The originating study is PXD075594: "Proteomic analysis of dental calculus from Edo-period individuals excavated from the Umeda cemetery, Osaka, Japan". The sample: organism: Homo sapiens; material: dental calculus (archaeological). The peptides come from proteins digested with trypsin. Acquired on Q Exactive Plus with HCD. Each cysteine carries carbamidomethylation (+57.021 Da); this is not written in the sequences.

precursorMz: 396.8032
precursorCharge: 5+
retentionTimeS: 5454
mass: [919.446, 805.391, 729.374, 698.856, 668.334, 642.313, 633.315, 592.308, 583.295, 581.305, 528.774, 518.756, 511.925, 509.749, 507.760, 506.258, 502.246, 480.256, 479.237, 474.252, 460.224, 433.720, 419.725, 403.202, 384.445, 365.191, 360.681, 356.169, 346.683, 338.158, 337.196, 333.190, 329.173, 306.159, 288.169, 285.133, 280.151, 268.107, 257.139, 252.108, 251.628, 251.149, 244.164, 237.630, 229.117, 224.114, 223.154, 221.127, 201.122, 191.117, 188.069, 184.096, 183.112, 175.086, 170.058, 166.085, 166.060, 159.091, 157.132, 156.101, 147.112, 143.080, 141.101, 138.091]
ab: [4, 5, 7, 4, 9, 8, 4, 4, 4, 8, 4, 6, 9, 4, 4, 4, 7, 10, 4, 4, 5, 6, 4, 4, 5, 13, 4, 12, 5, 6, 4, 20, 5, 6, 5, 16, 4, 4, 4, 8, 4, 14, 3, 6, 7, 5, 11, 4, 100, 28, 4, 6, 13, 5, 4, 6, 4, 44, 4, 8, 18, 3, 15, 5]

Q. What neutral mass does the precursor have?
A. Result 1978.980 Da; calc: (m/z − 1.00728) × 5.

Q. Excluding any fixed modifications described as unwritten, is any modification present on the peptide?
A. No modification to report.

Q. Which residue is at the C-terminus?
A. Lysine (K)

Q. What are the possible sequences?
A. DLAFHLGGHINHSTFWK
Confidence: 99%

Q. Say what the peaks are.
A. a2 at 201.122 | W immonium at 159.091 | y2 at 333.190 | y1 at 147.112 | int(FH) at 285.133 | int(HL) at 251.149 | int(HIN) at 365.191 | int(AFH) at 356.169 | int(HL-28) at 223.154 | y3 at 480.256 | y13^3 at 511.925 | y5 at 668.334 | int(NH) at 252.108 | y4 at 581.305 | y11^2 at 642.313 | int(HINH) at 502.246 | b2 at 229.117 | int(NH-28) at 224.114 | y7^2 at 460.224 | y6 at 805.391 | y12^2 at 698.856 | int(FH-28) at 257.139 | y7 at 919.446 | y8-18^2 at 507.760 | y11-18^2 at 633.315 | y6^2 at 403.202

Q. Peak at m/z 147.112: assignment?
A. The signal at m/z 147.112 is annotated y1: the last residue (K), charge 1+.

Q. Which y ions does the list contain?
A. y1, y2, y3, y4, y5, y6, y7, y11, y12 and y13.

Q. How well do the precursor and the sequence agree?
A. That is an error of -0.3 ppm, since the calculated m/z is 396.8033.